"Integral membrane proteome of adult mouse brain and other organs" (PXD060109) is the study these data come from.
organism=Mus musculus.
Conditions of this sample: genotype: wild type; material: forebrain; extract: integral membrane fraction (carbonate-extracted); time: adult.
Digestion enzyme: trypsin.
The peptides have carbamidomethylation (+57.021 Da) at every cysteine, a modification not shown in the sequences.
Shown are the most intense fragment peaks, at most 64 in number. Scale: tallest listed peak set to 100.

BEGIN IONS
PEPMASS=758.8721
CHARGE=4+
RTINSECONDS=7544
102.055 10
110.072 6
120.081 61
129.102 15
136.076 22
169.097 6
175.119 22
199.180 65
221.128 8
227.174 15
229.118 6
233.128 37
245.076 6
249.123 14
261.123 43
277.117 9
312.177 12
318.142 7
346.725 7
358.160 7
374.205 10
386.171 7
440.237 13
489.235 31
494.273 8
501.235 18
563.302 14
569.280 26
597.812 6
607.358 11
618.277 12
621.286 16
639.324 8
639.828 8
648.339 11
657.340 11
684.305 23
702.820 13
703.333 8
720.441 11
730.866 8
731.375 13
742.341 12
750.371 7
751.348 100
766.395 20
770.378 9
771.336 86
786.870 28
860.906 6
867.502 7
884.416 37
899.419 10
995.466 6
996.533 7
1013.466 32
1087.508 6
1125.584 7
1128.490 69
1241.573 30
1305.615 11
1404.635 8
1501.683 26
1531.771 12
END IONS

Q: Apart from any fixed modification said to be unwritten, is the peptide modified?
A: No, there is none to report.

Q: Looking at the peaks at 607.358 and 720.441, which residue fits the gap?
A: The difference is 113.083, which corresponds to leucine or isoleucine (L/I), residue mass 113.084.

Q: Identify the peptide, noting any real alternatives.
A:
  LIKDHLFEESTFAPYIDELSDEQHR (99%)

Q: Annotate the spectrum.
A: y1 (175.12), y2 (312.18), y3 (440.24), y4 (569.28), y5 (684.31), y6 (771.34), y6^2 (386.17), y7 (884.42), y8 (1013.47), y9 (1128.49), y10 (1241.57), y10^2 (621.29), y11 (1404.64), y11^2 (702.82), y12 (1501.68), y12^2 (751.35), y12^3 (501.24), y13^2 (786.87), b2 (227.17), b5 (607.36), b6 (720.44), b7 (867.50), b8 (996.53), b9 (1125.58), b9^2 (563.30), b11^2 (657.34), b12^2 (730.87), b13 (1531.77), b13^2 (766.40), y8-18 (995.47), y12-18^2 (742.34), b10-18^2 (597.81), b11-18^2 (648.34), a2 (199.18), internal AP (169.10), internal TF-28 (221.13), internal ID (229.12), internal PY-28 (233.13), internal DE (245.08), internal TF (249.12), internal PY (261.12), internal FE (277.12), internal IDE (358.16), internal PYI (374.21), internal PYID (489.24), internal IKDH (494.27), internal PYIDE (618.28), immonium E (102.06), immonium H (110.07), immonium F (120.08), immonium Y (136.08)